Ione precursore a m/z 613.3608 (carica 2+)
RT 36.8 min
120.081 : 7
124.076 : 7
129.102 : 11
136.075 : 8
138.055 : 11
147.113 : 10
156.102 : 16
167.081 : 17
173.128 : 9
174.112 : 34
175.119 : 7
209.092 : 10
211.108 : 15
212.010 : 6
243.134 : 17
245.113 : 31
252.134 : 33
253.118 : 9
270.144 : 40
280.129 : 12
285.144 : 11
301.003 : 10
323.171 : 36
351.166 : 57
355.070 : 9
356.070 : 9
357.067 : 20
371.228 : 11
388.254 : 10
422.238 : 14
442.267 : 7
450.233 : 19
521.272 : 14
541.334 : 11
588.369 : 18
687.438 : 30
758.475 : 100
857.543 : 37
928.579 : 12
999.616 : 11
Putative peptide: EPAAVAVK[Lactyl]AVAK 90%
Chemical formula: C55H96N14O17
Error: -0.6 ppm
Intensity explained: 54%
Cleavages seen: 8 of 11
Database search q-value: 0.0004
Measured neutral mass: 1224.707 Da
Fragment ions:
129.102  y1-H2O
147.113  y1
209.092  b2-H2O
270.144  a3
280.129  b3-H2O
351.166  b4-H2O
371.228  y4-NH3
388.254  y4
442.267  internal AVK[Lactyl]A
450.233  b5-H2O
521.272  b6-H2O
588.369  y5
687.438  y6
758.475  y7
857.543  y8
928.579  y9
999.616  y10

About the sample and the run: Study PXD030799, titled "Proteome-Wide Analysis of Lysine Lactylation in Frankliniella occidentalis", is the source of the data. The origin of the sample is Frankliniella sp. BIOUG14947-G11. The sample: material: whole insect; extract: anti-lactyllysine immunoaffinity enrichment. Proteolysis was carried out with trypsin. The instrument in this experiment was Q Exactive HF; ions were fragmented by HCD.